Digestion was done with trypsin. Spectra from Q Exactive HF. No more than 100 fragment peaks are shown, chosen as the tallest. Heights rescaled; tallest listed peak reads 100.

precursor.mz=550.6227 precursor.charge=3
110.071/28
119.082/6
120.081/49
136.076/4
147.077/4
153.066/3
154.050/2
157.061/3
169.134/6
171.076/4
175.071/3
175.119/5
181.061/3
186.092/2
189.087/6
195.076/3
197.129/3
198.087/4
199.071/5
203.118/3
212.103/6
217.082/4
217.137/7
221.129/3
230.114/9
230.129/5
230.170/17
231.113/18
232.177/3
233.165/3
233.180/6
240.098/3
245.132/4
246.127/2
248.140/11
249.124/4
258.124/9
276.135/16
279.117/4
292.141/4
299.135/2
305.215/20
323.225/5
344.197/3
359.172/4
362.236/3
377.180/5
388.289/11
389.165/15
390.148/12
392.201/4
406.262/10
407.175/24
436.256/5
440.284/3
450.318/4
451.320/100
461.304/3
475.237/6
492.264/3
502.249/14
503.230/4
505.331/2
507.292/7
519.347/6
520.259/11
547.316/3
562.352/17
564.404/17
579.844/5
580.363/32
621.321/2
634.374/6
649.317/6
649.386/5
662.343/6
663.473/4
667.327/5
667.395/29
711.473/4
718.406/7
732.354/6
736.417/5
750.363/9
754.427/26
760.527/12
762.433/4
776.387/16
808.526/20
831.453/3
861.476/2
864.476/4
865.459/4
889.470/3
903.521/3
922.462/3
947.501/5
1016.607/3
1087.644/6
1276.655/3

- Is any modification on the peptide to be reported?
  Yes, record a TMTpro tag on K11.

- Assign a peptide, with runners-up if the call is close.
  1. QFMIFTQSSEK[TMTpro] | confident

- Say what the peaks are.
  {"451.320": "y1", "580.363": "y2", "667.395": "y3", "754.427": "y4", "276.135": "b2", "407.175": "b3", "520.259": "b4", "667.327": "b5", "562.352": "y2-H2O", "649.386": "y3-H2O", "736.417": "y4-H2O", "864.476": "y5-H2O", "865.459": "y5-NH3", "258.124": "b2-H2O", "389.165": "b3-H2O", "390.148": "b3-NH3", "502.249": "b4-H2O", "503.230": "b4-NH3", "649.317": "b5-H2O", "750.363": "b6-H2O", "248.140": "a2", "492.264": "a4", "147.077": "internal-SS-CO", "157.061": "internal-SS-H2O", "175.071": "internal-SS", "189.087": "internal-SE-CO", "199.071": "internal-SE-H2O", "212.103": "internal-TQ-H2O", "217.082": "internal-SE", "217.137": "internal-MI-CO", "221.129": "internal-FT-CO", "230.114": "internal-TQ", "231.113": "internal-FT-H2O", "245.132": "internal-MI", "249.124": "internal-FT", "279.117": "internal-FM", "359.172": "internal-FTQ-H2O", "377.180": "internal-FTQ", "392.201": "internal-FMI", "120.081": "immonium F", "305.215": "cleaved tag"}